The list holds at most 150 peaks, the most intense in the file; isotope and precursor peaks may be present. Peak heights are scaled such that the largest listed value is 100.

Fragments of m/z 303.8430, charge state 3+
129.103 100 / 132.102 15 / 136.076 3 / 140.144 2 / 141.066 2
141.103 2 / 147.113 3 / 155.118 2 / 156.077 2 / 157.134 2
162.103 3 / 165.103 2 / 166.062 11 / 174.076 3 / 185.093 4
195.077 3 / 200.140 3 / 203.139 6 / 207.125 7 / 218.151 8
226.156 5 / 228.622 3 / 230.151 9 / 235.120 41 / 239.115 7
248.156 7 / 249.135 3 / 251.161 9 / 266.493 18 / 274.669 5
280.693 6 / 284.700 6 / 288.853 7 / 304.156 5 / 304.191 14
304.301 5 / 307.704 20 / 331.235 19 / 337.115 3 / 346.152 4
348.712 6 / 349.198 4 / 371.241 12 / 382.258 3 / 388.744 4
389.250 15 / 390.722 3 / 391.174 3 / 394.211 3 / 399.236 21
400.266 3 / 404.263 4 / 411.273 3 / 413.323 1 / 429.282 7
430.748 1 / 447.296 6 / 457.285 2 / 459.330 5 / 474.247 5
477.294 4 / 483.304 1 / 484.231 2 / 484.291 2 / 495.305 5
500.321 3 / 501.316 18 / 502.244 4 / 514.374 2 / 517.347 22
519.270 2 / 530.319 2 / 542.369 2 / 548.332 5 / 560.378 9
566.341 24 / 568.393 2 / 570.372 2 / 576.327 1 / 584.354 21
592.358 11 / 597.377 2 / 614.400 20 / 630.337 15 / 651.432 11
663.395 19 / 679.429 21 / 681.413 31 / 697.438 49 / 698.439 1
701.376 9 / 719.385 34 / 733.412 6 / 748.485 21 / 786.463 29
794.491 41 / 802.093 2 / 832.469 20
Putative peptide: DPHTKKAL (99%)
PTMs: none | Theoretical neutral mass: 908.5080 Da | Mass error: -0.9 ppm | Share of listed intensity explained: 19% | Bond coverage: 7 of 7 | Protein's organism: Homo sapiens | Order not fixed by the main ion series: none
Peak assignments: 697.438 = y6 | 794.491 = y7 | 679.429 = y6-18 | 331.235 = y3 | 132.102 = y1 | 560.378 = y5 | 280.693 = y5^2 | 203.139 = y2 | 459.330 = y4 | 185.093 = a2 | 388.744 = y7-18^2 | 195.077 = b2-18 | 542.369 = y5-18 | 698.439 = y6 isotope

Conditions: The sample derives from Homo sapiens. Conditions of this sample: material: lung tumor tissue; clinical group: non-small cell lung carcinoma; extract: MHC class I immunoprecipitation (W6/32), eluted peptides. Enzyme field: none; sample not digested. Instrument used: orbitrap.